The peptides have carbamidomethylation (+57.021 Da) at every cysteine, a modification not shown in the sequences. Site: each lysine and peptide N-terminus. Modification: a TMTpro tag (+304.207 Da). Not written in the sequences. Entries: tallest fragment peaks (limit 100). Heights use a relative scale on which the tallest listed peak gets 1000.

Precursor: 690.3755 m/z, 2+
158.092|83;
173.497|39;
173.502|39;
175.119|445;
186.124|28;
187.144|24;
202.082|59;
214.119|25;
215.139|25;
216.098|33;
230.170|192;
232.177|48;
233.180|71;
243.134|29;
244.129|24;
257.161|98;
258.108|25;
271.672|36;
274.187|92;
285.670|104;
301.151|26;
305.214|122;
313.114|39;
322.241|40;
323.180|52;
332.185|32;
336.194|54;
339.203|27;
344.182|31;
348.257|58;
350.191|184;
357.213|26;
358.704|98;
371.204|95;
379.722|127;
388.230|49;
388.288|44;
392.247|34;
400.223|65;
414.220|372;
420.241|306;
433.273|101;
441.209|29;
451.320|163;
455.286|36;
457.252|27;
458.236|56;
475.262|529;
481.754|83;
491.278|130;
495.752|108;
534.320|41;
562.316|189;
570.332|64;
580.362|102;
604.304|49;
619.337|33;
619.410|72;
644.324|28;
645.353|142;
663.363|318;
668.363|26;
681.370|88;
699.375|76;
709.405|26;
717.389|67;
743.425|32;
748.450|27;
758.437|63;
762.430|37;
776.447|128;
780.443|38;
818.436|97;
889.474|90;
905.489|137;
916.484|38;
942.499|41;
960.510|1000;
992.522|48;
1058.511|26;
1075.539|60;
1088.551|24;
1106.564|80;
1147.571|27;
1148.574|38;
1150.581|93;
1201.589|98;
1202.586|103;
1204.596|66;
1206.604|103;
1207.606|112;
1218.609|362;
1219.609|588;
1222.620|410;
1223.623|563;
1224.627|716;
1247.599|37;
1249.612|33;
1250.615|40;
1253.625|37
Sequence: DAATLESNVR (near certain)
Modified residues: only the fixed ones; Formula: C51[13C]7H99N15[15N]2O21; Matched intensity: 46%; Bonds covered: 9 of 9; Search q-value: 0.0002; Species: Rattus norvegicus; Neutral mass: 1378.736 Da; Order not fixed by the main ion series: none
Ion assignments: {"y(1)-NH3": 158.09, "y(1)": 175.12, "internal NV-CO": 186.12, "internal TL-CO": 187.14, "internal SN": 202.08, "internal NV": 214.12, "internal TL": 215.14, "internal LE": 243.13, "internal AAT": 244.13, "y(2)-NH3": 257.16, "y(2)": 274.19, "internal SNV": 301.15, "intact tag": 305.21, "internal TLE": 344.18, "y(6)-H2O^2": 350.19, "internal AATL": 357.21, "y(3)-NH3": 371.20, "y(3)": 388.23, "a(1)": 392.25, "b(1)": 420.24, "y(4)-H2O": 457.25, "y(4)-NH3": 458.24, "y(4)": 475.26, "b(2)": 491.28, "a(3)": 534.32, "b(3)": 562.32, "y(5)": 604.30, "b(4)-H2O": 645.35, "b(4)": 663.36, "precursor-H2O^2": 681.37, "y(6)-H2O": 699.38, "y(6)": 717.39, "a(5)": 748.45, "b(5)-H2O": 758.44, "b(5)": 776.45, "y(7)": 818.44, "y(8)": 889.47, "b(6)": 905.49, "y(9)-H2O": 942.50, "y(9)": 960.51, "b(7)": 992.52, "b(8)-H2O": 1088.55, "b(8)": 1106.56}

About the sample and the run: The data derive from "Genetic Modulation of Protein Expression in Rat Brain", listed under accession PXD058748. Source species: Rattus norvegicus. Recorded for this sample: material: whole brain. Peptides were produced with trypsin as the protease. Instrument: Orbitrap Fusion, HCD.